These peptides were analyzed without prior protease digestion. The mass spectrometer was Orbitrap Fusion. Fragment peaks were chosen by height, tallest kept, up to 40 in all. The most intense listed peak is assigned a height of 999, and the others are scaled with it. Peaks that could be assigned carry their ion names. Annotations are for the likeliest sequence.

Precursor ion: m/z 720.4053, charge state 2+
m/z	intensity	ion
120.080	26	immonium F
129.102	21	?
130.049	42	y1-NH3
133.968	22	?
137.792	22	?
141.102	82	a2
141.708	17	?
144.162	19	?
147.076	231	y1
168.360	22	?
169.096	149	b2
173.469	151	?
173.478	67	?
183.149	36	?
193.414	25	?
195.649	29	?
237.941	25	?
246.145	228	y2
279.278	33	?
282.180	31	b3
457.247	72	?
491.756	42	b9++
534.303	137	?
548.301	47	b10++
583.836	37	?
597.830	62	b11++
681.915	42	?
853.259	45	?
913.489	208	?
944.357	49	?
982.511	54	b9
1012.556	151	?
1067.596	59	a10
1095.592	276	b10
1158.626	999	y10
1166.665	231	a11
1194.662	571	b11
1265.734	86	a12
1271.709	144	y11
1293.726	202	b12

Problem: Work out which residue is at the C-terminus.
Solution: Glutamine, written Q.

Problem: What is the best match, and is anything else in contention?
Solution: {"APLPQDRGFLVVQ": "secure"}

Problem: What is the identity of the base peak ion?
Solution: The ion y10 gives the peak at m/z 1158.626; it corresponds to the last 10 residues (PQDRGFLVVQ), charge 1+.

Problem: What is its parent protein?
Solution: Sortilin-related receptor (SORL1, Q92673), residues 40 to 52.

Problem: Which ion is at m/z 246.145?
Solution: Peak m/z 246.145 -> y2: the last 2 residues (VQ), charge 1+.